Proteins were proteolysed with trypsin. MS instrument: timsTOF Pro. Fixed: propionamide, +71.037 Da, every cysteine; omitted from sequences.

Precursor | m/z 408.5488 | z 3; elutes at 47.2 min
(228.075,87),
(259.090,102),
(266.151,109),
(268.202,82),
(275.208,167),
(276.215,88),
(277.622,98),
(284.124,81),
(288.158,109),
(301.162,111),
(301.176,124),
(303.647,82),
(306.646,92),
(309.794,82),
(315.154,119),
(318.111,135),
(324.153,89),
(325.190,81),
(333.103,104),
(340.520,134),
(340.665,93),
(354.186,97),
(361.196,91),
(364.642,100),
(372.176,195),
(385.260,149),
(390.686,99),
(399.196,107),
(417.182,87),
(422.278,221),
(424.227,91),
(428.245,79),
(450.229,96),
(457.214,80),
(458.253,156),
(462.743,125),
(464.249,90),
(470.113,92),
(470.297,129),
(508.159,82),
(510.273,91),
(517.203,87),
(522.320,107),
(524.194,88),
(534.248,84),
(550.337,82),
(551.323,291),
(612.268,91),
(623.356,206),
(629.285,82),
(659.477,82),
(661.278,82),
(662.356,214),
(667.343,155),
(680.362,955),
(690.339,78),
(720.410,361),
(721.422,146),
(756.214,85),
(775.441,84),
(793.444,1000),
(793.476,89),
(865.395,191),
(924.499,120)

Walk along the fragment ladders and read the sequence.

The neutral mass calculated from the precursor m/z 408.5488 and charge 3+ is 1222.625 Da.

Series: y; read from: C-terminus; start: water plus a proton (19.018):
y2 275.208: +256.190 = possibly K + K
y3 422.278: +147.070 = F
y4 551.323: +129.045 = E
y5 680.362: +129.039 = E
y6 793.444: +113.082 = L/I
y7 924.499: +131.055 = M
The whole peptide (MH+) lies 299.13 above the last y ion, matching a stretch of undetermined residues

These steps get as far as <gap 299.13>MLEEF<gap 256.190>, leaving the gaps open. L stands for leucine or isoleucine, which have the same mass.

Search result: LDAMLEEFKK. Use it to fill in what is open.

299.13: LDA, 299.148 by calculation
256.190: KK, 256.190 by calculation
Peptide mass: 1222.627 Da (calculated).

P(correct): 99%
Peaks accounted for:
| m/z | ion |
|---|---|
| 275.208 | y2 |
| 318.111 | internal-DAM |
| 372.176 | internal-LEE |
| 422.278 | y3 |
| 462.743 | y7²⁺ |
| 551.323 | y4 |
| 662.356 | y5-H2O |
| 680.362 | y5 |
| 775.441 | y6-H2O |
| 793.444 | y6 |
| 924.499 | y7 |